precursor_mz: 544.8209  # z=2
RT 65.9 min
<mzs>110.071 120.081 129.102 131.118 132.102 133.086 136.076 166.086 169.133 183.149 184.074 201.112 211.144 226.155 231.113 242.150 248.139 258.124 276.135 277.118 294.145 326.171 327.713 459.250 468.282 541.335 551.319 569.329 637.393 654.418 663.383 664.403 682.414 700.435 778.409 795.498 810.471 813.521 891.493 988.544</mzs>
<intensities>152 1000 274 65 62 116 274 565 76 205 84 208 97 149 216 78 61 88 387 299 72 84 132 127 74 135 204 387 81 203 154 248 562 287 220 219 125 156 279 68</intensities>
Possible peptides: {"LPKETILQF": 0.99}
Monoisotopic mass: 1087.6277 Da
Precursor mass error: -0.5 ppm
Explained intensity: 59%
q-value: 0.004
Source protein: eIF-2-alpha kinase GCN2 (EIF2AK4, Q9P2K8)
Residues: 1579-1587
Taxon: Homo sapiens
Peak annotations: {"120.081": "F immonium", "166.086": "y1", "682.414": "b6", "276.135": "y2-H2O", "569.329": "b5", "277.118": "y2-NH3", "664.403": "b6-H2O", "795.498": "b7", "183.149": "a2", "551.319": "b5-H2O", "654.418": "a6", "226.155": "internal PK", "541.335": "a5", "211.144": "b2", "242.150": "internal LQ", "468.282": "b4", "294.145": "y2"}

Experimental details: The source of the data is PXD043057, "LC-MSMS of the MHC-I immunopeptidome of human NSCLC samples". The specimen is from Homo sapiens. Conditions of this sample: material: lung tumor tissue; clinical group: non-small cell lung carcinoma; extract: MHC class I immunoprecipitation (W6/32), eluted peptides. Sample preparation did not include digestion with a protease. Instrument used: orbitrap.